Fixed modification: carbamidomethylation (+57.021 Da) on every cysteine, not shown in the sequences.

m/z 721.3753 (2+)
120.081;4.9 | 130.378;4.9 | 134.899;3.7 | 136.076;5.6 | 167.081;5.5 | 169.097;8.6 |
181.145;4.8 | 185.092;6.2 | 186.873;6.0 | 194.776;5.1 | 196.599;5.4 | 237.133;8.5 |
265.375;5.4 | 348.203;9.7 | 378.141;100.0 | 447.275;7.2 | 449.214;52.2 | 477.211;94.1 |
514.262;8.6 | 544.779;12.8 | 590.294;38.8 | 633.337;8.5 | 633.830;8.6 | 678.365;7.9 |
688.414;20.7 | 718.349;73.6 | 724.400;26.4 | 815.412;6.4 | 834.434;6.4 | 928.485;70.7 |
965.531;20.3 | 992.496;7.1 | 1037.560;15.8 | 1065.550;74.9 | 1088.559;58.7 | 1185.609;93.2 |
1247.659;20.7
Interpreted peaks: nothing assigned
Peptide: unassigned

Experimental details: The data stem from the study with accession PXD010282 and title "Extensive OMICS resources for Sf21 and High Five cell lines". The study's record names Spodoptera frugiperda and Trichoplusia ni. Conditions of this sample: strain: High Five; material: cells; extract: tryptic peptides, high pH reversed-phase prefractionated; method: MaxQuant Andromeda peak list, HCD FTMS. Peptides were generated by digestion with trypsin. Fragments with a clear isotope pattern were recalculated as singly charged ions.